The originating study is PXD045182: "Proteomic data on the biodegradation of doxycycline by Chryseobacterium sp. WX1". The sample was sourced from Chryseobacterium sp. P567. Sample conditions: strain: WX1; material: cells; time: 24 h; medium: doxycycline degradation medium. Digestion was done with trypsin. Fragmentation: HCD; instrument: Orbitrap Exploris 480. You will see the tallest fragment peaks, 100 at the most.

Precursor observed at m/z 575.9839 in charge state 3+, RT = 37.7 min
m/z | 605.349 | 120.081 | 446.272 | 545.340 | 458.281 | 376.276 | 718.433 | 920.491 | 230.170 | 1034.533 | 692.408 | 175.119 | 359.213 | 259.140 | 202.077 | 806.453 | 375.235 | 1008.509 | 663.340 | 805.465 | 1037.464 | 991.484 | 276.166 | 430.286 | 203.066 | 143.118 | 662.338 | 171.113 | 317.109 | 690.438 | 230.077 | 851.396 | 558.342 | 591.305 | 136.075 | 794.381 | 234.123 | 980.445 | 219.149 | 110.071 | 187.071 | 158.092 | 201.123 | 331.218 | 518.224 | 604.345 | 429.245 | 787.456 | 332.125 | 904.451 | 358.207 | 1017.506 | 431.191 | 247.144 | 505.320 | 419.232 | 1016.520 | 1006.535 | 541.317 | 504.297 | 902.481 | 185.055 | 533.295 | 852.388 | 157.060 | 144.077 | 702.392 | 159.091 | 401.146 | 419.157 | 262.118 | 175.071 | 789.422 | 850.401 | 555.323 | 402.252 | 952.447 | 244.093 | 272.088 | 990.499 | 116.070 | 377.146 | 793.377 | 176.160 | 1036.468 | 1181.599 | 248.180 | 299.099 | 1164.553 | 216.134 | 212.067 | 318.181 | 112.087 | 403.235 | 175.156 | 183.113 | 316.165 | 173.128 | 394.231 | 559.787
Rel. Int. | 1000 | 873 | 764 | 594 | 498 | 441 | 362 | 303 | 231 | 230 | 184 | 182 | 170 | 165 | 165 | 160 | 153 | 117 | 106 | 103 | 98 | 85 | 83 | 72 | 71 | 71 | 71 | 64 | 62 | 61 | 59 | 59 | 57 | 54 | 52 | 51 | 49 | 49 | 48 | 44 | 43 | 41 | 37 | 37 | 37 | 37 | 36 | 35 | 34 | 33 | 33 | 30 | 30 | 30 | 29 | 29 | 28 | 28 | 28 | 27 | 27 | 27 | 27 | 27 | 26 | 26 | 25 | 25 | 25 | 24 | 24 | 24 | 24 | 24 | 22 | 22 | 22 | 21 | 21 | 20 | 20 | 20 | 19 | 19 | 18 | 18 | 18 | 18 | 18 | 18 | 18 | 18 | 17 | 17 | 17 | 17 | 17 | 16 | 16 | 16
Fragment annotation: 175.119 (y(1) +R), 276.166 (y(2) +T), 375.235 (y(3) +V), 446.272 (y(4) +A), 545.340 (y(5) +V), 692.408 (y(6) +F), 806.453 (y(7) +N), 1008.509 (y(9) +SD), 359.213 (b(1) +[TMT6plex]-E), 458.281 (b(2) +V), 605.349 (b(3) +F), 718.433 (b(4) +I), 805.465 (b(5) +S), 920.491 (b(6) +D), 1034.533 (b(7) +N), 1181.599 (b(8) +F), 158.092 (y(1)-NH3), 259.140 (y(2)-NH3), 358.207 (y(3)-NH3), 429.245 (y(4)-NH3), 789.422 (y(7)-NH3), 904.451 (y(8)-NH3), 990.499 (y(9)-H2O), 991.484 (y(9)-NH3), 787.456 (b(5)-H2O), 902.481 (b(6)-H2O), 1016.520 (b(7)-H2O), 1017.506 (b(7)-NH3), 331.218 (a(1)), 430.286 (a(2)), 690.438 (a(4)), 1006.535 (a(7)), 143.118 (internal-VA-CO), 171.113 (internal-VA), 173.128 (internal-IS-CO), 175.071 (internal-SD-CO), 183.113 (internal-IS-H2O), 185.055 (internal-SD-H2O), 201.123 (internal-IS), 203.066 (internal-SD), 219.149 (internal-VF-CO), 230.077 (internal-DN), 234.123 (internal-NF-CO), 247.144 (internal-VF), 262.118 (internal-NF), 299.099 (internal-SDN-H2O), 317.109 (internal-SDN), 318.181 (internal-FVA), 377.146 (internal-DNF), 112.087 (imm R-NH3), 120.081 (imm F), 230.170 (whole tag)
Top candidate: [TMT6plex]-EVFISDNFVAVTR (99%)
Modified residues: a TMT 6/10/11-plex tag on the N-terminus | Calculated mass: 1724.9300 Da | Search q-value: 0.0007